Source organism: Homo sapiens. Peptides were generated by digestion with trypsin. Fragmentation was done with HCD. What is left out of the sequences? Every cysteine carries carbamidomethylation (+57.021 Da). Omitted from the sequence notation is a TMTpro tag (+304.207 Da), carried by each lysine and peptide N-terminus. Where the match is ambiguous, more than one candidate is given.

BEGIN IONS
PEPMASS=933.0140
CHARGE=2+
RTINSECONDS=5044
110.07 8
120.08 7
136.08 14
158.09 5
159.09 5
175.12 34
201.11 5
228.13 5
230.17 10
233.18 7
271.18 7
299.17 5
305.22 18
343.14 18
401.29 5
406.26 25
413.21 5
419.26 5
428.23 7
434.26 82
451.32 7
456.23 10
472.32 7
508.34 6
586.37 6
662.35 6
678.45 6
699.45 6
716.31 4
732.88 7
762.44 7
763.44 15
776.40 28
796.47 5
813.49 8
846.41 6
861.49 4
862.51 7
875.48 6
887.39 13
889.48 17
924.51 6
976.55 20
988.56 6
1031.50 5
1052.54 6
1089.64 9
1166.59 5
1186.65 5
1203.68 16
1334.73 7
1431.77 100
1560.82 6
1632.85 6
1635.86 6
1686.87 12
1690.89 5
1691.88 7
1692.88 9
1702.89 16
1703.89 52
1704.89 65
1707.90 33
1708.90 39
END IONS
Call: EPMNIYNLNAIIR
Estimated confidence: 0.99
Chemical formula: C77[13C]7H138N20[15N]2O23S
Monoisotopic mass: 1864.0201 Da
Precursor mass error: -3.6 ppm
Intensity explained: 55%
Bond coverage: 11 of 12
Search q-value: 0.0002
Taxon: Homo sapiens
Measured neutral mass: 1864.013 Da
Interpreted peaks: 136.08 imm Y, 158.09 y1-NH3, 175.12 y1, 228.13 internal NI, 271.18 y2-NH3, 299.17 internal LNA, 305.22 intact tag, 343.14 internal PMN, 401.29 y3, 406.26 a1, 413.21 internal NLNA, 434.26 b1, 456.23 internal PMNI, 472.32 y4, 586.37 y5, 662.35 b3, 699.45 y6, 776.40 b4, 796.47 y7-NH3, 813.49 y7, 889.48 b5, 924.51 precursor-NH3²⁺, 976.55 y8, 1052.54 b6, 1089.64 y9, 1166.59 b7, 1186.65 y10-NH3, 1203.68 y10, 1334.73 y11, 1431.77 y12, 1560.82 b11-NH3